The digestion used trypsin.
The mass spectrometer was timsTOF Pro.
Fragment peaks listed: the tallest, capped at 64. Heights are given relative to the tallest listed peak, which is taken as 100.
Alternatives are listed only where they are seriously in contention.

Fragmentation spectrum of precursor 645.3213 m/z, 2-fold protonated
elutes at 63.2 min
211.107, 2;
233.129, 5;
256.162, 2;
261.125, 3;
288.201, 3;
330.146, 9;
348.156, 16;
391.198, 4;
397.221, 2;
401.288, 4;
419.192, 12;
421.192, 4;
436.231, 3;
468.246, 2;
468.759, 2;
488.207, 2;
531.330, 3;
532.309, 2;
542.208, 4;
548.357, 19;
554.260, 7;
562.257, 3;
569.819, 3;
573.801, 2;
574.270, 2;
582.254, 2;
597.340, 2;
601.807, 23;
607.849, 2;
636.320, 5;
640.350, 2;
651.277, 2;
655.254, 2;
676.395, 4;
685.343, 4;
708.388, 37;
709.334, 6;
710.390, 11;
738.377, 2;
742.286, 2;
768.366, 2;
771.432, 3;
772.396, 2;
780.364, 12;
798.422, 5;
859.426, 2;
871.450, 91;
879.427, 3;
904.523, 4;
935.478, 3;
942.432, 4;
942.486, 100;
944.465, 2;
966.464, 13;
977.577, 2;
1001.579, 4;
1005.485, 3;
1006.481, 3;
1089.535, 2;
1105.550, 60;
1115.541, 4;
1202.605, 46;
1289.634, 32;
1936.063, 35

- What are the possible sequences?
    SPYAYC(+57.02)FLIR	0.99

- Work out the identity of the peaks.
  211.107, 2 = n/a;
233.129, 5 = internal-PY-CO;
256.162, 2 = n/a;
261.125, 3 = internal-PY;
288.201, 3 = y2;
330.146, 9 = b3-H2O;
348.156, 16 = b3;
391.198, 4 = a4;
397.221, 2 = n/a;
401.288, 4 = y3;
419.192, 12 = b4;
421.192, 4 = internal-C(+57.02)FL;
436.231, 3 = y6++;
468.246, 2 = n/a;
468.759, 2 = n/a;
488.207, 2 = n/a;
531.330, 3 = y4-NH3;
532.309, 2 = n/a;
542.208, 4 = internal-AYC(+57.02)F;
548.357, 19 = y4;
554.260, 7 = a5;
562.257, 3 = n/a;
569.819, 3 = n/a;
573.801, 2 = n/a;
574.270, 2 = n/a;
582.254, 2 = b5;
597.340, 2 = n/a;
601.807, 23 = y9++;
607.849, 2 = n/a;
636.320, 5 = precursor-H2O++;
640.350, 2 = n/a;
651.277, 2 = n/a;
655.254, 2 = internal-PYAYC(+57.02);
676.395, 4 = n/a;
685.343, 4 = n/a;
708.388, 37 = y5;
709.334, 6 = n/a;
710.390, 11 = n/a;
738.377, 2 = n/a;
742.286, 2 = b6;
768.366, 2 = n/a;
771.432, 3 = n/a;
772.396, 2 = n/a;
780.364, 12 = n/a;
798.422, 5 = n/a;
859.426, 2 = n/a;
871.450, 91 = y6;
879.427, 3 = n/a;
904.523, 4 = n/a;
935.478, 3 = n/a;
942.432, 4 = n/a;
942.486, 100 = y7;
944.465, 2 = n/a;
966.464, 13 = n/a;
977.577, 2 = n/a;
1001.579, 4 = n/a;
1005.485, 3 = n/a;
1006.481, 3 = n/a;
1089.535, 2 = n/a;
1105.550, 60 = y8;
1115.541, 4 = n/a;
1202.605, 46 = y9;
1289.634, 32 = precursor;
1936.063, 35 = n/a

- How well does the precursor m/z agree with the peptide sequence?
  By calculation the m/z is 645.3210, which means an error of +0.5 ppm.

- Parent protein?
  Coatomer subunit gamma (EDS130_LOCUS15192, A0A814HAJ5, Adineta ricciae), residues 231 to 240; number of other genes with the same peptide: 2.

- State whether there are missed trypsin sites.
  There are none.

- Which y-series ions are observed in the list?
  y2, y3, y4, y5, y6, y7, y8 and y9.